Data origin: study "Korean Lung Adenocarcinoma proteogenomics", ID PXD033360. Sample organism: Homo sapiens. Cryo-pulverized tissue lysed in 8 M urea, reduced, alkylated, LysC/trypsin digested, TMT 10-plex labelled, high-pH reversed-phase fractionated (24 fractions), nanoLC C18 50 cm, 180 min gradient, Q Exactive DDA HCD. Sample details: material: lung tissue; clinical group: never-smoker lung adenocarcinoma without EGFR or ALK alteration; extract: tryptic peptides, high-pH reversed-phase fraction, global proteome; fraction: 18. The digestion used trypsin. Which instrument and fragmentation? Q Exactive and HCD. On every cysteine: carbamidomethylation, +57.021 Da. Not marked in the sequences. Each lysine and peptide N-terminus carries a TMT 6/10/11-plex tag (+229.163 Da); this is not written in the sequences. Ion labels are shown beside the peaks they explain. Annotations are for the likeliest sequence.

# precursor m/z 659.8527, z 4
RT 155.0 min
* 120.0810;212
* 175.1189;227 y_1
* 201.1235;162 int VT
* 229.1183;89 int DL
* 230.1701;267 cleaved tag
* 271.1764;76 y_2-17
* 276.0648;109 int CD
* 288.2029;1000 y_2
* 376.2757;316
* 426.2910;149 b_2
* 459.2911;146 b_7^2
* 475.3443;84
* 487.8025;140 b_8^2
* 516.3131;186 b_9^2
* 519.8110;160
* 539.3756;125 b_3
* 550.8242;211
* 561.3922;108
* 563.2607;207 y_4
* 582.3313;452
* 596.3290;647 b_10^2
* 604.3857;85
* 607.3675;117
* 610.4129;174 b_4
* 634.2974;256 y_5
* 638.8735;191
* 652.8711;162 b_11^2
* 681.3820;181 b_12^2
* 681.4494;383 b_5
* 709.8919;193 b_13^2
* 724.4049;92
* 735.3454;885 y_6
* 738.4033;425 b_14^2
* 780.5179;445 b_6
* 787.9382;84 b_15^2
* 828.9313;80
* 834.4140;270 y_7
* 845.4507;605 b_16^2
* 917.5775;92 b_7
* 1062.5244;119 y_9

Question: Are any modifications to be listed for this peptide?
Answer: The answer is no.

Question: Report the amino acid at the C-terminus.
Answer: It is arginine (R).

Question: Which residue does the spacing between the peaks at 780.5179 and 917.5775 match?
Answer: Spacing 137.0596 -> histidine (H), residue mass 137.0589.

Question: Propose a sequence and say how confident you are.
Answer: PVIAAVHGGCIGGGVDLVTACDIR
Match probability: 99%